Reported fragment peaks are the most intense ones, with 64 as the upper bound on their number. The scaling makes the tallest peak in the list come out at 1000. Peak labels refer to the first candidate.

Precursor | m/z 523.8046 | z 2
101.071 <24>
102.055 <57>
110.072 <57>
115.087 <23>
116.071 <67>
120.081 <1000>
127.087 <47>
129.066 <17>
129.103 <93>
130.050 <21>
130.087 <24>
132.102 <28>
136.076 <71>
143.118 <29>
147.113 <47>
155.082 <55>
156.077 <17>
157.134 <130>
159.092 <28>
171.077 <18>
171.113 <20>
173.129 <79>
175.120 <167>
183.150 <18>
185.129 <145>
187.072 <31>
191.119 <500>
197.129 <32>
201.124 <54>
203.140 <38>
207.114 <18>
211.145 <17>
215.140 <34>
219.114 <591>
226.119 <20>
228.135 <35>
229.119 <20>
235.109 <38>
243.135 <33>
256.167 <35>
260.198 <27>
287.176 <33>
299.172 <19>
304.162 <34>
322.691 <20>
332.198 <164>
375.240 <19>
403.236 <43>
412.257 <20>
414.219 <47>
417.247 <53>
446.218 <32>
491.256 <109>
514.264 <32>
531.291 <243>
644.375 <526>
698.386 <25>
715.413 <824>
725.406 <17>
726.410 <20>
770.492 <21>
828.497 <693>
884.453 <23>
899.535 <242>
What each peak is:
m/z 175.12: y1 +R
m/z 304.16: y2 +E
m/z 417.25: y3 +L
m/z 531.29: y4 +N
m/z 644.38: y5 +L
m/z 322.69: y5^2
m/z 715.41: y6 +A
m/z 828.50: y7 +L
m/z 899.54: y8 +A
m/z 219.11: b2 +FA
m/z 332.20: b3 +L
m/z 403.24: b4 +A
m/z 514.26: y4-NH3
m/z 698.39: y6-NH3
m/z 191.12: a2
m/z 375.24: a4
m/z 157.13: int. AL-CO
m/z 185.13: int. AL
m/z 215.14: int. LE-CO
m/z 228.14: int. LN
m/z 243.14: int. LE
m/z 256.17: int. ALA
m/z 299.17: int. ALN
m/z 412.26: int. LALN
m/z 102.06: Imm-E
m/z 120.08: Imm-F
Putative peptide: FALALNLER
Chance of being right: 0.99
Elemental formula: C48H79N13O13; Calculated mass: 1045.5920 Da; Error: +2.5 ppm; Matched intensity: 80%; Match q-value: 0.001

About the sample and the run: The enzyme used for digestion was trypsin. Spectra from Orbitrap Exploris 480, fragmentation method HCD.